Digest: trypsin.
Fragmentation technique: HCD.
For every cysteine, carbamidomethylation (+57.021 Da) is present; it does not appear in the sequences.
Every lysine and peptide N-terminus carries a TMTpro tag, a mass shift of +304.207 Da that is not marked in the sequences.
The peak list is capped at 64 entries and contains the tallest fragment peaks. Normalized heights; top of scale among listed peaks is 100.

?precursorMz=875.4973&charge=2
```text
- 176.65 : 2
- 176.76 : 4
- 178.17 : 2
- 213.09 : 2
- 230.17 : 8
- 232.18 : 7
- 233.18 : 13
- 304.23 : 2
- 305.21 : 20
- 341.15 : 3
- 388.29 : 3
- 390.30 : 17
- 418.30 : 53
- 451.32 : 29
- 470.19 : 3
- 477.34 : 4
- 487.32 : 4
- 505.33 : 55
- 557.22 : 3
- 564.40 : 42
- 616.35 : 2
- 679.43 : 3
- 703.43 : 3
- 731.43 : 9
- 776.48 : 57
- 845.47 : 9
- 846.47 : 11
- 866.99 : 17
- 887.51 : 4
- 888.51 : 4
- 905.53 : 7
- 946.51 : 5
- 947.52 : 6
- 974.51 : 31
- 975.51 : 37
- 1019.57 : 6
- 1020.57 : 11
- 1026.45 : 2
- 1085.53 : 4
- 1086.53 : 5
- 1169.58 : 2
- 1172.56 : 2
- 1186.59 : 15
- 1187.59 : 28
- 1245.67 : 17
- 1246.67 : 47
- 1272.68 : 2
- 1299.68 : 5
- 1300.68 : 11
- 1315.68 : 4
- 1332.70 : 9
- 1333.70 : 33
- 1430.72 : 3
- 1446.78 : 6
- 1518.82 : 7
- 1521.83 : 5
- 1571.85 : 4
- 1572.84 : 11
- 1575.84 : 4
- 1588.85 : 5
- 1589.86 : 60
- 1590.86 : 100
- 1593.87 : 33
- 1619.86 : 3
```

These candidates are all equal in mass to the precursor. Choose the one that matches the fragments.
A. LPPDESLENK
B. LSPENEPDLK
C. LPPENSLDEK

Select B (LSPENEPDLK). Matched b and y ions stand at 4 for A, 15 for B and 4 for C.

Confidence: firm, 99%
What each peak is: int PD 213.09, whole tag 305.21, int PEN 341.15, a1 390.30, b1 418.30, y1 451.32, int PENE 470.19, a2 477.34, b2-H2O 487.32, b2 505.33, y2 564.40, y3 679.43, a4 703.43, b4 731.43, y4 776.48, b5 845.47, y5-H2O 887.51, y5-H2O iso1 888.51, y5 905.53, a6 946.51, a6 iso1 947.52, b6 974.51, b6 iso1 975.51, y6 1019.57, b8 1186.59, y8 1245.67, b9 1299.68, y9 1332.70